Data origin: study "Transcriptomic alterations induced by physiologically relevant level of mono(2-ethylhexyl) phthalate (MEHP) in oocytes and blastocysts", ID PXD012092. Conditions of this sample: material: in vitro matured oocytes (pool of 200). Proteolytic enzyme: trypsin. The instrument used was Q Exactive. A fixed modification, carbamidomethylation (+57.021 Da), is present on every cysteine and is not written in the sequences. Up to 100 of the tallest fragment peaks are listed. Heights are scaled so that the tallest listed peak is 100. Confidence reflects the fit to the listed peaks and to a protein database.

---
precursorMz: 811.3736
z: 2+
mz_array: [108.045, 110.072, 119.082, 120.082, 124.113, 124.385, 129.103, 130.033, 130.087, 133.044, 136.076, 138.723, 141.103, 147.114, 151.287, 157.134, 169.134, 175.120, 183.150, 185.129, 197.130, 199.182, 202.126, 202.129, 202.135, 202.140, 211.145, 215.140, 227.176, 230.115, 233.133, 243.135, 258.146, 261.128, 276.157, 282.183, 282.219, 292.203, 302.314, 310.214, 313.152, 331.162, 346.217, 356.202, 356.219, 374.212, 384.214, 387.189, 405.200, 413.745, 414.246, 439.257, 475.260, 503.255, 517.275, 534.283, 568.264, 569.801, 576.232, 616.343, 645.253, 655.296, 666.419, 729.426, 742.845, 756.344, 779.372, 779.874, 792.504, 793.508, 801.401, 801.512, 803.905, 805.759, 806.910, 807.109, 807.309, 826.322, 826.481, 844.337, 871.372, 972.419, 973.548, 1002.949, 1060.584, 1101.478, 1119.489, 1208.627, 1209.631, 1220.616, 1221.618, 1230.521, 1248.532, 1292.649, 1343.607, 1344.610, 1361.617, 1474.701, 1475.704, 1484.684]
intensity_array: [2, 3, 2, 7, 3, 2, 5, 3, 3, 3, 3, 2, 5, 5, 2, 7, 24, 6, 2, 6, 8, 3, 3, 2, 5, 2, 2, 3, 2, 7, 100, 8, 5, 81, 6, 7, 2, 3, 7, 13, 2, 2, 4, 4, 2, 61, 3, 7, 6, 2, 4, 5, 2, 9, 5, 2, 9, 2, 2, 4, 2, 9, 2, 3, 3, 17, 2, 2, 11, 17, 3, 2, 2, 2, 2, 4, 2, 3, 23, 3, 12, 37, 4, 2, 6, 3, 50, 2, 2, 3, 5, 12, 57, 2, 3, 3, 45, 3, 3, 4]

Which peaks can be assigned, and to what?
120.082 immonium F; 129.103 y1-H2O; 130.087 y1-NH3; 136.076 immonium Y; 147.114 y1; 197.130 b2-CH4SO; 199.182 int(LL-CO); 215.140 int(LE-CO); 227.176 int(LL); 233.133 a2; 243.135 int(LE); 258.146 y2-H2O; 261.128 b2; 276.157 y2; 310.214 b3-CH4SO; 346.217 a3; 356.202 b3-H2O; 356.219 int(LLE); 374.212 b3; 387.189 y3-H2O; 405.200 y3; 439.257 b4-CH4SO; 475.260 a4; 503.255 b4; 568.264 y4; 655.296 y5; 756.344 y6; 779.372 precursor-CH4SO++; 779.874 precursor-CH4SO++ 13C; 871.372 y7; 972.419 y8; 1101.478 y9-H2O; 1119.489 y9; 1230.521 y10-H2O; 1248.532 y10; 1343.607 y11-H2O; 1344.610 y11-H2O 13C; 1361.617 y11; 1474.701 y12; 1475.704 y12 13C

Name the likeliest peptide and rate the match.
M(+15.99)LLEFTDTSYEEK [0.99]

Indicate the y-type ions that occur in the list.
y1, y2, y3, y4, y5, y6, y7, y8, y9, y10, y11 and y12.

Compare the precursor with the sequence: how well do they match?
Calculation gives m/z 811.3687, hence an error of +6.0 ppm.

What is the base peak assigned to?
Peak at m/z 233.133, assigned a2: the first 2 residues (ML), charge 1+, minus CO.

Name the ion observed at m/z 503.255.
The ion observed at m/z 503.255 is b4. It represents the first 4 residues (MLLE), charge 1+.